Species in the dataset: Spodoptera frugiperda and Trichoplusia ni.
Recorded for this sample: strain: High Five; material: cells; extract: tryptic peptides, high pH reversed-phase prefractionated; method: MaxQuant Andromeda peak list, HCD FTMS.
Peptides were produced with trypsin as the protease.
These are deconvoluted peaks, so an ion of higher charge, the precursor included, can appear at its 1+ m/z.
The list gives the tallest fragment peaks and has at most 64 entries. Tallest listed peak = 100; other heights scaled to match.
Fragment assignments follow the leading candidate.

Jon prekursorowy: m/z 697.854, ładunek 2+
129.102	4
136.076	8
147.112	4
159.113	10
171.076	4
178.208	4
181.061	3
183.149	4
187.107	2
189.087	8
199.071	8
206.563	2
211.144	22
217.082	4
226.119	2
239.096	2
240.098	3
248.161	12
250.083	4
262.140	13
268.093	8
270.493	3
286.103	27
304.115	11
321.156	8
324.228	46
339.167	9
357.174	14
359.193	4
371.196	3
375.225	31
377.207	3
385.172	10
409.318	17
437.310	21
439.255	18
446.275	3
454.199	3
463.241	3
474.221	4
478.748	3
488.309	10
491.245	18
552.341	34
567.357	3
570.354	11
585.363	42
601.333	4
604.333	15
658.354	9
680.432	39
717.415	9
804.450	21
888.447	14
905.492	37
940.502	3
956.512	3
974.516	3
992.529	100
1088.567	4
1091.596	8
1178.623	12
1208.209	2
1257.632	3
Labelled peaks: y1 = 147.112; y2 = 248.161; y3 = 377.207; y4 = 491.245; y5 = 604.333; y6 = 717.415; y7 = 804.450; y8 = 905.492; y9 = 992.529; y10 = 1091.596; y11 = 1178.623; b2 = 217.082; b3 = 304.115; y1-H2O = 129.102; y3-H2O = 359.193; y4-NH3 = 474.221; y9-H2O = 974.516; b2-H2O = 199.071; b3-H2O = 286.103; b4-H2O = 385.172; a2 = 189.087; internal SV-CO = 159.113; internal SV = 187.107; internal LNE-H2O = 339.167; internal LNE = 357.174
Proposed peptides:
1) ESSVSTSLLNETK (0.99)
Modified residues: none; Calculated monoisotopic mass: 1393.6937 Da; Explained intensity: 46%; Protein: Uncharacterized protein LOC113501752 (LOC113501752, A0A7E5WDI8); Species: Trichoplusia ni